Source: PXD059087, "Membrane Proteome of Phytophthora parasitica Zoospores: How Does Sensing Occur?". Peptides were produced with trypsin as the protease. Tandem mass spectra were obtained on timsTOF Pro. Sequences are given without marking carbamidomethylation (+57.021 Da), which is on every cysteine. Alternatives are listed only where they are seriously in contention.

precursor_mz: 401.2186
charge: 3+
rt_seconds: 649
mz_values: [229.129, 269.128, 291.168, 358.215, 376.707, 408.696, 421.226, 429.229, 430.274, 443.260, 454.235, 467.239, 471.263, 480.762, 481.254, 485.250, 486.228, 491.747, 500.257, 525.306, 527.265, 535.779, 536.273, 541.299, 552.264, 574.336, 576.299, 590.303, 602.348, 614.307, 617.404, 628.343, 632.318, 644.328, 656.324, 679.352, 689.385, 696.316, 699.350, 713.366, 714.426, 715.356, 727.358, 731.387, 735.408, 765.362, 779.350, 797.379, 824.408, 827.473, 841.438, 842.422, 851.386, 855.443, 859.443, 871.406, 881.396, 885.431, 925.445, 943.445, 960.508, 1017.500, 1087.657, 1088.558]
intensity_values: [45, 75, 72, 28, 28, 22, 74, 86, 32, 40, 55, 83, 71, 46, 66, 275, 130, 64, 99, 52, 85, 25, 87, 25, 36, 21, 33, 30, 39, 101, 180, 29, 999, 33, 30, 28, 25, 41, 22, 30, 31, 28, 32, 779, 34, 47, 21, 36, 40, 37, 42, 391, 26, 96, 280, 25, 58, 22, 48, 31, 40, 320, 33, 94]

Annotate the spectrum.
291.168 -> y_3 | 421.226 -> y_8-H2O²⁺ | 454.235 -> b_5-NH3 | 467.239 -> y_5-H2O | 471.263 -> b_5 | 485.250 -> y_5 | 500.257 -> y_10-H2O²⁺ | 535.779 -> y_11-H2O²⁺ | 536.273 -> y_11-NH3²⁺ | 614.307 -> y_6-H2O | 632.318 -> y_6 | 713.366 -> y_7-H2O | 731.387 -> y_7 | 841.438 -> y_8-H2O | 842.422 -> y_8-NH3 | 859.443 -> y_8 | 960.508 -> y_9 | 1017.500 -> y_10 | 1088.558 -> y_11

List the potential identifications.
1) LAGTQVFGHSGK 0.99

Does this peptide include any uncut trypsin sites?
The peptide contains none.